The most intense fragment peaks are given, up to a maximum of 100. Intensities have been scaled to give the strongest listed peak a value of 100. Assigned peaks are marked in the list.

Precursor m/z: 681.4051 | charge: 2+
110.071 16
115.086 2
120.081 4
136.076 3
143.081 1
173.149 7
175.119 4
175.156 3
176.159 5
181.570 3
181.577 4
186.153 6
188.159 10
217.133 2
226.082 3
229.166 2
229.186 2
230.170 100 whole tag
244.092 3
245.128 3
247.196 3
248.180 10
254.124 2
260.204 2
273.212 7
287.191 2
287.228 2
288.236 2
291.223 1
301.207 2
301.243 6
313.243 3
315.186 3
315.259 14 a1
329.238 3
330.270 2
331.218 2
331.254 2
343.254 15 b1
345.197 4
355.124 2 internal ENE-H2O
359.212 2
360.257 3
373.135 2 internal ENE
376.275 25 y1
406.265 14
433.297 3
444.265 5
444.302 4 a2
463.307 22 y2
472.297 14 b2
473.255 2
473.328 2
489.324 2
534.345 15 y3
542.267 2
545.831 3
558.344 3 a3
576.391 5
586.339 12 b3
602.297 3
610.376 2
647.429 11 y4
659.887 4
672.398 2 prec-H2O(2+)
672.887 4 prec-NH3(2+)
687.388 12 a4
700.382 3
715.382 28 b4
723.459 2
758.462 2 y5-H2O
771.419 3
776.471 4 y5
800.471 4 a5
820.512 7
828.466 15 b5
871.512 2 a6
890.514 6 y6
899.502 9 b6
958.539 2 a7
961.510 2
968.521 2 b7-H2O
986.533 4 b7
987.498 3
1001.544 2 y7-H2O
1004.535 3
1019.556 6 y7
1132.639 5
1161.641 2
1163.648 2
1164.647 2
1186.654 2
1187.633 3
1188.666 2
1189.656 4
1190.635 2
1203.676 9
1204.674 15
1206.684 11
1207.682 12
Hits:
1. (+229.16)-LENELASK(+229.16), near certain
Backbone bonds with an ion: 7 of 7 | Source protein: Liprin-alpha-3 (Ppfia3, P60469) | Location: 329-336 | Precursor neutral mass: 1360.796 Da | Stretches of unproven order: none

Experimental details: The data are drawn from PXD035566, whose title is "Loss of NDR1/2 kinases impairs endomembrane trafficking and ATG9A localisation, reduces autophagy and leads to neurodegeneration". The biological material was derived from Mus musculus. The study asks how loss of the kinases NDR1 and NDR2 in neurons affects brain proteostasis, endocytosis and autophagy. Hippocampi from five neuron-specific Ndr1/2 double knockout mice and five control littermates at postnatal day 20 were TMT 10-plex labelled and analysed for total proteome and phosphoproteome. Only two runs are deposited: one high-pH fraction of the total proteome acquired with two fragmentation methods. Experimental condition: strain: C57BL/6J background; material: hippocampus; time: postnatal day 20; extract: total proteome (phospho-enrichment flow-through), high-pH reversed-phase fraction; tmt mix: 5 control and 5 Ndr1/2 double knockout hippocampi; fraction: high-pH fraction 4. The digesting enzyme was trypsin. Which instrument and fragmentation? Orbitrap Eclipse and HCD.